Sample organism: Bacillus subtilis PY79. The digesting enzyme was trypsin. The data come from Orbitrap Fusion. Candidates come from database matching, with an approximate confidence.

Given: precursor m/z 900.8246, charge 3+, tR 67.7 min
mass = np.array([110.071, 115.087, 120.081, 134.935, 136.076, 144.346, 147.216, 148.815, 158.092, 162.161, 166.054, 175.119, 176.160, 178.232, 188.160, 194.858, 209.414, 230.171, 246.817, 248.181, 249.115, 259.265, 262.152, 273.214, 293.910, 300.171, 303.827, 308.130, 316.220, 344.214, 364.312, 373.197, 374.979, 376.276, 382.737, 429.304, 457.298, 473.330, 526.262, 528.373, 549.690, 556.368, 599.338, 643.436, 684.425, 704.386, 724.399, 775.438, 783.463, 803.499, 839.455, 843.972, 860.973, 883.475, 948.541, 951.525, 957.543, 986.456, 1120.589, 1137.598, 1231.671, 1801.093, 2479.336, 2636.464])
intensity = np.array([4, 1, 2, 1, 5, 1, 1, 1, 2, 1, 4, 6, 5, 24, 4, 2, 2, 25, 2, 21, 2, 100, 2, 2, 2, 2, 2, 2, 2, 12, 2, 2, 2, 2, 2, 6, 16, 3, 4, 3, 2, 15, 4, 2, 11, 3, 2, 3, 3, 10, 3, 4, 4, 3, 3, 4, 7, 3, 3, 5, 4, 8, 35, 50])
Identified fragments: 175.119 -> y1 +R, 262.152 -> y2 +S, 526.262 -> y4 +YT, 724.399 -> y6 +VV, 951.525 -> y8 +LN, 1137.598 -> y10 +GE, 344.214 -> b1 +[TMT6plex]-N, 457.298 -> b2 +L, 556.368 -> b3 +V, 684.425 -> b4 +Q, 158.092 -> y1-NH3, 316.220 -> a1, 429.304 -> a2, 528.373 -> a3, 120.081 -> imm(F), 136.076 -> imm(Y), 230.171 -> intact tag
Best match: [TMT6plex]-NLVQFM[Oxidation]NNK[TMT6plex]GELNVVYTSR (prob. 99%)
Formula: C113[13C]8H196N30[15N]2O35S; Error: +1.8 ppm; Cleavages seen: 10 of 18; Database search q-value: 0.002; Protein: Uncharacterized UDP-glucosyltransferase YdhE (ydhE, O05496); Precursor neutral mass: 2699.452 Da; Order not fixed by the main ion series: F5-K9, G10-E11, L12-N13, Y16-T17